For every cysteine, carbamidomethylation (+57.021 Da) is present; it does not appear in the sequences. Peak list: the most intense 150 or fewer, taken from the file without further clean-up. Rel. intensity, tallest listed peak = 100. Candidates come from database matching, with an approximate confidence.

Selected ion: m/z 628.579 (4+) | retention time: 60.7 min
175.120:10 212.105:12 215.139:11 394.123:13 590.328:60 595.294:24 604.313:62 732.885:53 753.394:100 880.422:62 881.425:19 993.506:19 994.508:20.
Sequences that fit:
1. FKGFDPNQISVATLLFEGDREK | 60%
Neutral mass: 2510.287 Da
Fragment ions:
m/z 604.313: y5
m/z 880.422: y7
m/z 732.885: y13^2
m/z 595.294: b5
m/z 994.508: y8 isotope
m/z 993.506: y8
m/z 881.425: y7 isotope
m/z 212.105: int. PN
m/z 215.139: int. TL

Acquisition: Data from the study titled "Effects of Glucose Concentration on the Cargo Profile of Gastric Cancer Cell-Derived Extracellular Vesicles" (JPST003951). Taxonomy: Mus musculus. The proteins were cleaved with trypsin. Data acquired on Q Exactive.